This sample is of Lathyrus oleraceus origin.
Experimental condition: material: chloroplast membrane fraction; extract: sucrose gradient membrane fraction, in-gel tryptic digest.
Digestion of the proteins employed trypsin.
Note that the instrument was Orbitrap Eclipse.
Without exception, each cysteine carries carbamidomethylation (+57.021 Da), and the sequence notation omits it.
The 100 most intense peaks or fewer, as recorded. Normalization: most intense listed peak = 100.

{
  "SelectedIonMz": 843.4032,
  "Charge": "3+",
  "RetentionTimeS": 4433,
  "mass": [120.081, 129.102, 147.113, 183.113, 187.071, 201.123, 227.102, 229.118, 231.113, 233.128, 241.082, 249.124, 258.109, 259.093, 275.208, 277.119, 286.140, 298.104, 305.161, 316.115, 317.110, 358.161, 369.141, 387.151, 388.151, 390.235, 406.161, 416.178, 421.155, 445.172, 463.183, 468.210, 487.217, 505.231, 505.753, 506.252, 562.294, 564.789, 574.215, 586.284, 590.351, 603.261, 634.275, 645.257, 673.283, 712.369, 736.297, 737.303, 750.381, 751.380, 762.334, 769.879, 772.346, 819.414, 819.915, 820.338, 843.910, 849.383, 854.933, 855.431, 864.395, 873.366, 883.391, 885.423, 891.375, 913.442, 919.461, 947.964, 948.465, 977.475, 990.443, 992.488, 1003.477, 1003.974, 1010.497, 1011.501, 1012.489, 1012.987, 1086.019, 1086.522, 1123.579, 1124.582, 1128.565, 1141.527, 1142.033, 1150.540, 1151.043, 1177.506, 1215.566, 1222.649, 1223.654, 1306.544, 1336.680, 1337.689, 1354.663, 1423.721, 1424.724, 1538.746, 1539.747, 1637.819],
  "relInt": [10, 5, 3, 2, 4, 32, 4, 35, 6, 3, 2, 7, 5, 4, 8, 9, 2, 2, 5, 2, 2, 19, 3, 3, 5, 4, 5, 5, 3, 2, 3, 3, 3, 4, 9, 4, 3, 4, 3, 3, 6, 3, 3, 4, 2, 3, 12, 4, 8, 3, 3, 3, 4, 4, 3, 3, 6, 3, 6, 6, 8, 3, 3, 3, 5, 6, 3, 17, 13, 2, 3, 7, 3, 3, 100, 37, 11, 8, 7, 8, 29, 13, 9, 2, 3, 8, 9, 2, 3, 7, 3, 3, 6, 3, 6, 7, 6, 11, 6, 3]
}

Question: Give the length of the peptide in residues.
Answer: A total of 22 residues.

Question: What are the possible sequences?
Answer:
1) VEEFEGEAVDSNVLPYCSIDKK [99%]

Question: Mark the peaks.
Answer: immonium F 120.081, y1-H2O 129.102, y1 147.113, internal-EG 187.071, a2 201.123, b2 229.118, internal-EE-H2O 241.082, internal-EF-CO 249.124, internal-GEA 258.109, internal-EE 259.093, y2 275.208, internal-EF 277.119, internal-AVD 286.140, internal-EGE-H2O 298.104, internal-EGE 316.115, internal-DSN 317.110, b3 358.161, internal-EGEA 387.151, internal-EEF-H2O 388.151, y3 390.235, internal-EEF 406.161, internal-VDSN 416.178, internal-PYC 421.155, internal-EFEG 463.183, b4-H2O 487.217, b4 505.231, y8²⁺ 505.753, y8²⁺ M+1 506.252, y9²⁺ 562.294, y5 590.351, b5 634.275, b6-H2O 673.283, y12²⁺ 712.369, internal-PYCSID 736.297, internal-PYCSID M+1 737.303, y6 750.381, y6 M+1 751.380, y13²⁺ 769.879, y14²⁺ 819.414, y14²⁺ M+1 819.915, b7 820.338, y15²⁺ 854.933, y15²⁺ M+1 855.431, b8-H2O 873.366, b8 891.375, y7 913.442, y16²⁺ 919.461, y17²⁺ 947.964, y17²⁺ M+1 948.465, b9 990.443, y8-H2O 992.488, y18-H2O²⁺ 1003.477, y18-H2O²⁺ M+1 1003.974, y8 1010.497, y8 M+1 1011.501, y18²⁺ 1012.489, y18²⁺ M+1 1012.987, y19²⁺ 1086.019, y19²⁺ M+1 1086.522, y9 1123.579, y9 M+1 1124.582, y20-H2O²⁺ 1141.527, y20-H2O²⁺ M+1 1142.033, y20²⁺ 1150.540, y20²⁺ M+1 1151.043, y10 1222.649, y10 M+1 1223.654, b12 1306.544, y12 1423.721, y12 M+1 1424.724, y13 1538.746, y13 M+1 1539.747, y14 1637.819

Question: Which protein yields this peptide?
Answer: PGR5-like protein 1A (KIW84_042086, A0A9D4XBN5, Pisum sativum), residues 99 to 120.